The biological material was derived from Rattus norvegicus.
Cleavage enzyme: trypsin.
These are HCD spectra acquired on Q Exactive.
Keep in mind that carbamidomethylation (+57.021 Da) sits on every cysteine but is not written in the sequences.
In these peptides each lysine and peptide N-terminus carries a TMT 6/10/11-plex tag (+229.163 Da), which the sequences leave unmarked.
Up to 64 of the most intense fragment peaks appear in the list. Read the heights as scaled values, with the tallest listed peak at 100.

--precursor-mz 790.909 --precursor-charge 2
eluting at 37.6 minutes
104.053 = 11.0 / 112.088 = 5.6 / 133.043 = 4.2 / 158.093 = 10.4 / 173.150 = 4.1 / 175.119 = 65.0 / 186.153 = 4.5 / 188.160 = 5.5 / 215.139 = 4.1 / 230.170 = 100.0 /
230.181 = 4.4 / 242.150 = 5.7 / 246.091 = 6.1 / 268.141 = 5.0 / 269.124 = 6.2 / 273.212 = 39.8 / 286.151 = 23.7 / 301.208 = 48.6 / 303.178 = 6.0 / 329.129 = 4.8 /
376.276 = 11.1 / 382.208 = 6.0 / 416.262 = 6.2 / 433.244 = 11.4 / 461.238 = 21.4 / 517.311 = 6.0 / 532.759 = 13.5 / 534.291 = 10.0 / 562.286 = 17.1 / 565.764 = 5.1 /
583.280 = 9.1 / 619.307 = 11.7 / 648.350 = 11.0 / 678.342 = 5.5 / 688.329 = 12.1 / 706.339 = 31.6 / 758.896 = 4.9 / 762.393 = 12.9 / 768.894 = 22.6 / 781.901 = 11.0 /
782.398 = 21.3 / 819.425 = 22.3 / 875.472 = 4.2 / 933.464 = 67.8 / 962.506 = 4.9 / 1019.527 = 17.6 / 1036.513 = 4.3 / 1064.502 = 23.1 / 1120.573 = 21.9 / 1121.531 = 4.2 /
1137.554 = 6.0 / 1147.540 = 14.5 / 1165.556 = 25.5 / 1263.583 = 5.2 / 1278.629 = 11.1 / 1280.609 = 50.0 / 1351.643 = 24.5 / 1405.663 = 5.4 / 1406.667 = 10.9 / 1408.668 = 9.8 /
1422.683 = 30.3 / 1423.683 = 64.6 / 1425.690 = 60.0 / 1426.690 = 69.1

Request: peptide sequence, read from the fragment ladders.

Neutral precursor mass: 1579.803 Da, from m/z 790.909 at charge 2+.

y series, C-terminal residue first, counted from water plus a proton (19.018):
y1 175.119: +156.101 = R
y2 303.178: +128.059 = Q
y3 416.262: +113.084 = L/I
y4 517.311: +101.049 = T
y5 648.350: +131.039 = M
y6 762.393: +114.043 = N
y7 875.472: +113.079 = L/I
y8 962.506: +87.034 = S
y9 1019.527: +57.021 = G
y10 1120.573: +101.046 = T
y11 1280.609: +160.036 = C(+57.02)
Last y ion to whole peptide (MH+): 300.20 = A with the terminal +229.16

For the b series, read from the N-terminus and start from a proton (1.007):
b1 301.208: +300.201 = A with the terminal +229.16
b2 461.238: +160.030 = C(+57.02)
b3 562.286: +101.048 = T
b4 619.307: +57.021 = G
b5 706.339: +87.032 = S
b6 819.425: +113.086 = L/I
b7 933.464: +114.039 = N
b8 1064.502: +131.038 = M
b9 1165.556: +101.054 = T
b10 1278.629: +113.073 = L/I
Gap between the last b ion and the whole peptide (MH+, less water): 284.17 = a gap that could be Q + R

The peptide that matches is ACTGSLNMTLQR, with a calculated mass of 1579.801 Da. Caveat: nothing in these steps tells L from I.

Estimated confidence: very high, 99%
Explained peaks: 230.170 = tag ion | 933.464 = b7 | 175.119 = y1 | 1280.609 = y11 | 301.208 = b1 | 273.212 = a1 | 706.339 = b5 | 1165.556 = b9 | 286.151 = y2-NH3 | 1064.502 = b8 | 819.425 = b6 | 1120.573 = y10 | 461.238 = b2 | 782.398 = prec-NH3++ | 1019.527 = y9 | 562.286 = b3 | 1147.540 = b9-H2O | 762.393 = y6 | 688.329 = b5-H2O | 619.307 = b4 | 433.244 = a2 | 1278.629 = b10 | 648.350 = y5 | 104.053 = Imm-M | 781.901 = prec-H2O++ | 158.093 = y1-NH3 | 534.291 = a3 | 416.262 = y3 | 246.091 = int NM | 517.311 = y4 | 1137.554 = a9 | 303.178 = y2 | 242.150 = int LQ | 112.088 = Imm-R-NH3 | 678.342 = a5 | 1263.583 = y11-NH3 | 962.506 = y8 | 1036.513 = a8 | 133.043 = Imm-C(cam) | 875.472 = y7 | 215.139 = int TL